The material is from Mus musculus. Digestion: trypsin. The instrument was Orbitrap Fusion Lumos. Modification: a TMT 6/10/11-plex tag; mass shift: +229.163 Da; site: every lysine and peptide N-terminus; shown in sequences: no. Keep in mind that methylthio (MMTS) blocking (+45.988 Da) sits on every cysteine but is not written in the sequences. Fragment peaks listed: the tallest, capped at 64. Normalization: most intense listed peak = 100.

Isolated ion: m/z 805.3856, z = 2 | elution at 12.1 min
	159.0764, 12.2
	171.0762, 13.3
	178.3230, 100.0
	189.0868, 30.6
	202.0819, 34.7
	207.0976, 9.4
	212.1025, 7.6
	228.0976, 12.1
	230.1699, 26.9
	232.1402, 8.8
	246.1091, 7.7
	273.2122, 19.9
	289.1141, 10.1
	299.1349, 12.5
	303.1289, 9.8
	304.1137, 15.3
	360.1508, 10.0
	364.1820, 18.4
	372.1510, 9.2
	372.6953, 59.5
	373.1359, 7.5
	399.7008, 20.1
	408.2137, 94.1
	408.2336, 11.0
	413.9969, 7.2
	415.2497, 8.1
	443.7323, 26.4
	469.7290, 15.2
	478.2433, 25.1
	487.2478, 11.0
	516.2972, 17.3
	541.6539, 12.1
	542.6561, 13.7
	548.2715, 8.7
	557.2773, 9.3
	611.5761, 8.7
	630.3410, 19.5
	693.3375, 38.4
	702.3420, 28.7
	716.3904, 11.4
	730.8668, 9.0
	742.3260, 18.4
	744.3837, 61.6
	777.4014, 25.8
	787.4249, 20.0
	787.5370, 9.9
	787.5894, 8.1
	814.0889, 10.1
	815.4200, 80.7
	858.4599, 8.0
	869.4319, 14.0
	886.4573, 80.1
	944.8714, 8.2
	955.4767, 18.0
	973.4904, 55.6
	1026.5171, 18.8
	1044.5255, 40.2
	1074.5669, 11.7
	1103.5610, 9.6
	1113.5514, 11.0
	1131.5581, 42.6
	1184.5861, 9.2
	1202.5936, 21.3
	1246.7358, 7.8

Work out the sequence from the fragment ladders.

The precursor, m/z 805.3856 with charge state 2+, has neutral mass 1608.757 Da.

b series read N-terminus first; origin at a proton (1.007):
b2 415.2497: +414.2424 = a gap, perhaps A + N, or G + Q, after taking off the terminal +229.16
b3 516.2972: +101.0475 = T
b4 630.3410: +114.0438 = N
b5 744.3837: +114.0427 = N
b6 815.4200: +71.0363 = A
b7 886.4573: +71.0373 = A
b8 973.4904: +87.0331 = S
b9 1044.5255: +71.0351 = A
b10 1131.5581: +87.0326 = S
b11 1202.5936: +71.0355 = A
Whole peptide (MH+, less water) minus the last b ion: 389.16 = a gap that this step does not resolve

Partial sequence: [gap 414.2424]TNNAASASA[gap 389.16].

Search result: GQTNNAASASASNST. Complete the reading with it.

(tmt)-GQ accounts for the 414.2424 gap (calc. 414.243).
SNST accounts for the 389.16 gap (calc. 389.155).
Total: 1608.754 Da calculated, 1608.757 Da from the precursor.

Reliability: very strong
Fragment annotation: 207.0976 [y2] | 415.2497 [b2] | 516.2972 [b3] | 630.3410 [b4] | 744.3837 [b5] | 815.4200 [b6] | 886.4573 [b7] | 973.4904 [b8] | 1044.5255 [b9] | 1131.5581 [b10] | 1202.5936 [b11] | 189.0868 [y2-H2O] | 303.1289 [y3-H2O] | 304.1137 [y3-NH3] | 869.4319 [b7-NH3] | 955.4767 [b8-H2O] | 1026.5171 [b9-H2O] | 1113.5514 [b10-H2O] | 1184.5861 [b11-H2O] | 716.3904 [a5] | 787.4249 [a6] | 858.4599 [a7] | 1103.5610 [a10] | 228.0976 [internal SAS-H2O] | 246.1091 [internal SAS] | 289.1141 [internal SNS] | 360.1508 [internal SASN] | 230.1699 [whole tag]